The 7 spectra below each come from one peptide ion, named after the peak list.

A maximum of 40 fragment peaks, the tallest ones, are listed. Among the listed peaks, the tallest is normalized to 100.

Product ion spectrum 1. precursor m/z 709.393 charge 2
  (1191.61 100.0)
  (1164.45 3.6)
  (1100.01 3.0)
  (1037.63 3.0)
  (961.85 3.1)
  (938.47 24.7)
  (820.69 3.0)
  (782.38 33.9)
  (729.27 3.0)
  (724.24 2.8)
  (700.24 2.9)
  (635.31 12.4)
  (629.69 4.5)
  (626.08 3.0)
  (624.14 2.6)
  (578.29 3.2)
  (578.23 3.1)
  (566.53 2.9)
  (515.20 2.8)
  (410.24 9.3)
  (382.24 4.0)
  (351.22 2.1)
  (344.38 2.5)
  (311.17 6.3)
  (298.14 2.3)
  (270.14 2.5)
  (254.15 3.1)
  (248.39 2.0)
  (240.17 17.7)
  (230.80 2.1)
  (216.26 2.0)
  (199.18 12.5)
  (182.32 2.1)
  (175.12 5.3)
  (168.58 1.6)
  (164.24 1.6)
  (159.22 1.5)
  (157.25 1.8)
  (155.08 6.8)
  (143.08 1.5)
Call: LLPGVGVFGTGSSAR [fairly high]
Fragment assignments:
  (1191.61 100.0) (y13)
  (1164.45 3.6) (?)
  (1100.01 3.0) (?)
  (1037.63 3.0) (?)
  (961.85 3.1) (?)
  (938.47 24.7) (y10)
  (820.69 3.0) (?)
  (782.38 33.9) (y8)
  (729.27 3.0) (?)
  (724.24 2.8) (?)
  (700.24 2.9) (?)
  (635.31 12.4) (y7)
  (629.69 4.5) (?)
  (626.08 3.0) (?)
  (624.14 2.6) (?)
  (578.29 3.2) (y6)
  (578.23 3.1) (?)
  (566.53 2.9) (?)
  (515.20 2.8) (?)
  (410.24 9.3) (internal-PGVGV)
  (382.24 4.0) (?)
  (351.22 2.1) (?)
  (344.38 2.5) (?)
  (311.17 6.3) (internal-PGVG)
  (298.14 2.3) (?)
  (270.14 2.5) (?)
  (254.15 3.1) (internal-PGV)
  (248.39 2.0) (?)
  (240.17 17.7) (?)
  (230.80 2.1) (?)
  (216.26 2.0) (?)
  (199.18 12.5) (a2)
  (182.32 2.1) (?)
  (175.12 5.3) (y1)
  (168.58 1.6) (?)
  (164.24 1.6) (?)
  (159.22 1.5) (?)
  (157.25 1.8) (?)
  (155.08 6.8) (internal-PG)
  (143.08 1.5) (?)

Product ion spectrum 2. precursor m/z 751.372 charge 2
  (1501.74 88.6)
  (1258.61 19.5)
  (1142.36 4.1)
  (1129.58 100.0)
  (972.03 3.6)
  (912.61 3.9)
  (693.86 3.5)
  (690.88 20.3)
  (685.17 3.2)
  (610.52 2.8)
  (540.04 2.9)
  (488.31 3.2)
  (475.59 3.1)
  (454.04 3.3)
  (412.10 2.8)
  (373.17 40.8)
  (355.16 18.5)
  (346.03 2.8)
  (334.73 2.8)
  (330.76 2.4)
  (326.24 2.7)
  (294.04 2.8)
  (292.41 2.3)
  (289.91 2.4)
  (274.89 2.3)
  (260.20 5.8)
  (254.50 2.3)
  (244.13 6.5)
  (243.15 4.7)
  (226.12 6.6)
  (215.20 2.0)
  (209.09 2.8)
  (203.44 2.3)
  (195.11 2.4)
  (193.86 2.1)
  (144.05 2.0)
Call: DKEPTEGQEEVLK [fairly high]
Fragment assignments:
  (1501.74 88.6) (p)
  (1258.61 19.5) (y11)
  (1142.36 4.1) (?)
  (1129.58 100.0) (y10)
  (972.03 3.6) (?)
  (912.61 3.9) (?)
  (693.86 3.5) (y12^2+)
  (690.88 20.3) (?)
  (685.17 3.2) (?)
  (610.52 2.8) (?)
  (540.04 2.9) (?)
  (488.31 3.2) (y4)
  (475.59 3.1) (?)
  (454.04 3.3) (?)
  (412.10 2.8) (?)
  (373.17 40.8) (b3)
  (355.16 18.5) (b3-18)
  (346.03 2.8) (?)
  (334.73 2.8) (?)
  (330.76 2.4) (?)
  (326.24 2.7) (?)
  (294.04 2.8) (?)
  (292.41 2.3) (?)
  (289.91 2.4) (?)
  (274.89 2.3) (?)
  (260.20 5.8) (y2)
  (254.50 2.3) (?)
  (244.13 6.5) (b2)
  (243.15 4.7) (?)
  (226.12 6.6) (b2-18)
  (215.20 2.0) (?)
  (209.09 2.8) (?)
  (203.44 2.3) (?)
  (195.11 2.4) (?)
  (193.86 2.1) (?)
  (144.05 2.0) (?)

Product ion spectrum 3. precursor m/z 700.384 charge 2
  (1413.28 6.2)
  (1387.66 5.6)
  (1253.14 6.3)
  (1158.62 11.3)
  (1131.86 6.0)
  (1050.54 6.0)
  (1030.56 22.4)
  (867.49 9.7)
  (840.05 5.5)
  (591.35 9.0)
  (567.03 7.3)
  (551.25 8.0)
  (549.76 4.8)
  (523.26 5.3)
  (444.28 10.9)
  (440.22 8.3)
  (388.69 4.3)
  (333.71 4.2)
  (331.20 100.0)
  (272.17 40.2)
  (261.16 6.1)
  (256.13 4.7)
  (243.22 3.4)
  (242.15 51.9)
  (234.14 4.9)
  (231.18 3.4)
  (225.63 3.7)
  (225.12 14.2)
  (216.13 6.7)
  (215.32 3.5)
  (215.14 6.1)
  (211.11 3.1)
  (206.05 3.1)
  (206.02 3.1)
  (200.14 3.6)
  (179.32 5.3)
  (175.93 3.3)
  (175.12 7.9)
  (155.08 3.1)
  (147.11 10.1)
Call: LQQYYLFIPSK [high]
Fragment assignments:
  (1413.28 6.2) (?)
  (1387.66 5.6) (?)
  (1253.14 6.3) (?)
  (1158.62 11.3) (y9)
  (1131.86 6.0) (?)
  (1050.54 6.0) (?)
  (1030.56 22.4) (y8)
  (867.49 9.7) (y7)
  (840.05 5.5) (?)
  (591.35 9.0) (y5)
  (567.03 7.3) (?)
  (551.25 8.0) (?)
  (549.76 4.8) (?)
  (523.26 5.3) (?)
  (444.28 10.9) (y4)
  (440.22 8.3) (internal-YYL)
  (388.69 4.3) (?)
  (333.71 4.2) (?)
  (331.20 100.0) (y3)
  (272.17 40.2) (?)
  (261.16 6.1) (internal-LF)
  (256.13 4.7) (?)
  (243.22 3.4) (?)
  (242.15 51.9) (b2)
  (234.14 4.9) (y2)
  (231.18 3.4) (?)
  (225.63 3.7) (?)
  (225.12 14.2) (b2-17)
  (216.13 6.7) (y2-18)
  (215.32 3.5) (?)
  (215.14 6.1) (?)
  (211.11 3.1) (?)
  (206.05 3.1) (?)
  (206.02 3.1) (?)
  (200.14 3.6) (?)
  (179.32 5.3) (?)
  (175.93 3.3) (?)
  (175.12 7.9) (?)
  (155.08 3.1) (?)
  (147.11 10.1) (y1)

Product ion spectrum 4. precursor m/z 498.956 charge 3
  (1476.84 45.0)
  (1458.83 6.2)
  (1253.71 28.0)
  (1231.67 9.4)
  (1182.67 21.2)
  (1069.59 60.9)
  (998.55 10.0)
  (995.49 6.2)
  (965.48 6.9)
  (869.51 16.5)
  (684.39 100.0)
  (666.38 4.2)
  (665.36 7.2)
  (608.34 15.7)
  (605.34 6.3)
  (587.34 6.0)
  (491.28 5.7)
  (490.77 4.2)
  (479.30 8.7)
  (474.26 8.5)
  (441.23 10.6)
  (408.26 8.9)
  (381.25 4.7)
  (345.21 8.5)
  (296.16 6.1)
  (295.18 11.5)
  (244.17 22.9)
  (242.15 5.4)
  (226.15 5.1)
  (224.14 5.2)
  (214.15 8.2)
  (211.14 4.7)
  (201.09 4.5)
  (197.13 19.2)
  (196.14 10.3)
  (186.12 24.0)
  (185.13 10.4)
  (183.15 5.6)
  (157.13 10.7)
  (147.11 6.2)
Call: QLALAEGKPIETPK [high]
Fragment assignments:
  (1476.84 45.0) (?)
  (1458.83 6.2) (?)
  (1253.71 28.0) (y12)
  (1231.67 9.4) (?)
  (1182.67 21.2) (y11)
  (1069.59 60.9) (y10)
  (998.55 10.0) (y9)
  (995.49 6.2) (?)
  (965.48 6.9) (?)
  (869.51 16.5) (y8)
  (684.39 100.0) (y6)
  (666.38 4.2) (y6-18)
  (665.36 7.2) (b7-18)
  (608.34 15.7) (b6-18)
  (605.34 6.3) (?)
  (587.34 6.0) (y5)
  (491.28 5.7) (?)
  (490.77 4.2) (y9-18^2+)
  (479.30 8.7) (b5-18)
  (474.26 8.5) (y4)
  (441.23 10.6) (internal-PIET)
  (408.26 8.9) (b4-18)
  (381.25 4.7) (?)
  (345.21 8.5) (y3)
  (296.16 6.1) (b3-17)
  (295.18 11.5) (b3-18)
  (244.17 22.9) (y2)
  (242.15 5.4) (b2)
  (226.15 5.1) (y2-18)
  (224.14 5.2) (b2-18)
  (214.15 8.2) (a2)
  (211.14 4.7) (internal-PI)
  (201.09 4.5) (internal-AE)
  (197.13 19.2) (?)
  (196.14 10.3) (?)
  (186.12 24.0) (internal-GK)
  (185.13 10.4) (internal-LA)
  (183.15 5.6) (internal-PI-28)
  (157.13 10.7) (internal-LA-28)
  (147.11 6.2) (y1)

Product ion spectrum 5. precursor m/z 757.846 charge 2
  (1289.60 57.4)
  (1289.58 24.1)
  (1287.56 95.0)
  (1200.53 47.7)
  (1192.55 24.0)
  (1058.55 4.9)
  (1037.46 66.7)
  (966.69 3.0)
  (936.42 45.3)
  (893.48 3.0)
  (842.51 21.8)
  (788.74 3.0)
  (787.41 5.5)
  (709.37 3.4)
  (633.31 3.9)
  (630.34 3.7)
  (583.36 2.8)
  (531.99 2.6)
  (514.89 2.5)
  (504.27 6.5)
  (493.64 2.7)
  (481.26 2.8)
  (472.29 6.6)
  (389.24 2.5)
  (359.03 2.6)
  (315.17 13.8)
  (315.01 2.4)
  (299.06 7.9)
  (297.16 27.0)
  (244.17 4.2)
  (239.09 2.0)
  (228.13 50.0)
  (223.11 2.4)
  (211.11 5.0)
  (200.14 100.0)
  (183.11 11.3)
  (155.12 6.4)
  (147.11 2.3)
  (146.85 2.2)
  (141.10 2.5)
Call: NLSYTSSEEDLEK [high]
Fragment assignments:
  (1289.60 57.4) (?)
  (1289.58 24.1) (?)
  (1287.56 95.0) (y11)
  (1200.53 47.7) (y10)
  (1192.55 24.0) (?)
  (1058.55 4.9) (?)
  (1037.46 66.7) (y9)
  (966.69 3.0) (?)
  (936.42 45.3) (y8)
  (893.48 3.0) (?)
  (842.51 21.8) (?)
  (788.74 3.0) (?)
  (787.41 5.5) (?)
  (709.37 3.4) (?)
  (633.31 3.9) (y5)
  (630.34 3.7) (?)
  (583.36 2.8) (?)
  (531.99 2.6) (?)
  (514.89 2.5) (?)
  (504.27 6.5) (y4)
  (493.64 2.7) (?)
  (481.26 2.8) (?)
  (472.29 6.6) (?)
  (389.24 2.5) (y3)
  (359.03 2.6) (?)
  (315.17 13.8) (b3)
  (315.01 2.4) (?)
  (299.06 7.9) (?)
  (297.16 27.0) (b3-18)
  (244.17 4.2) (?)
  (239.09 2.0) (?)
  (228.13 50.0) (b2)
  (223.11 2.4) (?)
  (211.11 5.0) (b2-17)
  (200.14 100.0) (a2)
  (183.11 11.3) (?)
  (155.12 6.4) (?)
  (147.11 2.3) (y1)
  (146.85 2.2) (?)
  (141.10 2.5) (?)

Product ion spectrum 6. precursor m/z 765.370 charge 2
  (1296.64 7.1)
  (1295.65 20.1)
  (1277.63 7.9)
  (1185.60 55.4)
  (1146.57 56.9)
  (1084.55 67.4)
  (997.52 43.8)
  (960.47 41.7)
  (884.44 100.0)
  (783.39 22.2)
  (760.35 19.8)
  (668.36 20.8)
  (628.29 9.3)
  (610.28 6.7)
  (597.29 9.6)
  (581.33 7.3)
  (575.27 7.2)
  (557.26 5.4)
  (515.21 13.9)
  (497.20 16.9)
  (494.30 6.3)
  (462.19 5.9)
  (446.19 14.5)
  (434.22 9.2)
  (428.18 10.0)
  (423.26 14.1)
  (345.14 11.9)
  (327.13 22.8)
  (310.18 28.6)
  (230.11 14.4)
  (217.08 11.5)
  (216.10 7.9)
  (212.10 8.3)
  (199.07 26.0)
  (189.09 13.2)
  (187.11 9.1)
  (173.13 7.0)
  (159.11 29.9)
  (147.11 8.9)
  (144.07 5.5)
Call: DTQTSITDSSAIYK [high]
Fragment assignments:
  (1296.64 7.1) (y12-17)
  (1295.65 20.1) (y12-18)
  (1277.63 7.9) (?)
  (1185.60 55.4) (y11)
  (1146.57 56.9) (?)
  (1084.55 67.4) (y10)
  (997.52 43.8) (y9)
  (960.47 41.7) (?)
  (884.44 100.0) (y8)
  (783.39 22.2) (y7)
  (760.35 19.8) (?)
  (668.36 20.8) (y6)
  (628.29 9.3) (b6-18)
  (610.28 6.7) (?)
  (597.29 9.6) (?)
  (581.33 7.3) (y5)
  (575.27 7.2) (?)
  (557.26 5.4) (?)
  (515.21 13.9) (b5-18)
  (497.20 16.9) (?)
  (494.30 6.3) (y4)
  (462.19 5.9) (?)
  (446.19 14.5) (b4)
  (434.22 9.2) (?)
  (428.18 10.0) (b4-18)
  (423.26 14.1) (y3)
  (345.14 11.9) (b3)
  (327.13 22.8) (b3-18)
  (310.18 28.6) (y2)
  (230.11 14.4) (internal-TQ)
  (217.08 11.5) (b2)
  (216.10 7.9) (?)
  (212.10 8.3) (internal-TQ-18)
  (199.07 26.0) (b2-18)
  (189.09 13.2) (a2)
  (187.11 9.1) (?)
  (173.13 7.0) (?)
  (159.11 29.9) (?)
  (147.11 8.9) (y1)
  (144.07 5.5) (?)

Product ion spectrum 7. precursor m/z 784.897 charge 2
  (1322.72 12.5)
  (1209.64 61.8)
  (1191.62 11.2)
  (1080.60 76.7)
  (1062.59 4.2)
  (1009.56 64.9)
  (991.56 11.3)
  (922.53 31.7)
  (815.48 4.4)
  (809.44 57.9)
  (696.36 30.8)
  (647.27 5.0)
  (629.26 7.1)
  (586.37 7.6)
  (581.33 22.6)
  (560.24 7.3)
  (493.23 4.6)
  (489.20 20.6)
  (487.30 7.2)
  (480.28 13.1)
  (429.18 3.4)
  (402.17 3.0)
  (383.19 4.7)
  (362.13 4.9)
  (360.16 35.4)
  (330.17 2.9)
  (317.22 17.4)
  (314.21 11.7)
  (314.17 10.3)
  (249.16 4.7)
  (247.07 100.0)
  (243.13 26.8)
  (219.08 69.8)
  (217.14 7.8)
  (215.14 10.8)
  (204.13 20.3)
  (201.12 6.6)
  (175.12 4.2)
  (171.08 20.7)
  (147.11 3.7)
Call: DMLEASILDTYLGK [high]
Fragment assignments:
  (1322.72 12.5) (y12)
  (1209.64 61.8) (y11)
  (1191.62 11.2) (y11-18)
  (1080.60 76.7) (y10)
  (1062.59 4.2) (y10-18)
  (1009.56 64.9) (y9)
  (991.56 11.3) (y9-18)
  (922.53 31.7) (y8)
  (815.48 4.4) (?)
  (809.44 57.9) (y7)
  (696.36 30.8) (y6)
  (647.27 5.0) (b6)
  (629.26 7.1) (b6-18)
  (586.37 7.6) (?)
  (581.33 22.6) (y5)
  (560.24 7.3) (b5)
  (493.23 4.6) (internal-LDTY)
  (489.20 20.6) (b4)
  (487.30 7.2) (?)
  (480.28 13.1) (y4)
  (429.18 3.4) (?)
  (402.17 3.0) (?)
  (383.19 4.7) (?)
  (362.13 4.9) (?)
  (360.16 35.4) (b3)
  (330.17 2.9) (internal-LDT)
  (317.22 17.4) (y3)
  (314.21 11.7) (internal-SIL)
  (314.17 10.3) (internal-LEA)
  (249.16 4.7) (?)
  (247.07 100.0) (b2)
  (243.13 26.8) (internal-LE)
  (219.08 69.8) (a2)
  (217.14 7.8) (?)
  (215.14 10.8) (internal-LE-28)
  (204.13 20.3) (y2)
  (201.12 6.6) (internal-SI)
  (175.12 4.2) (?)
  (171.08 20.7) (?)
  (147.11 3.7) (y1)

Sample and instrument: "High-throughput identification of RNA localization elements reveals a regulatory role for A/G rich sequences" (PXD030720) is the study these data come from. The sample originates from Mus musculus. enzyme=trypsin. Instrument | Q Exactive HF. Fragments with a clear isotope pattern were recalculated as singly charged ions.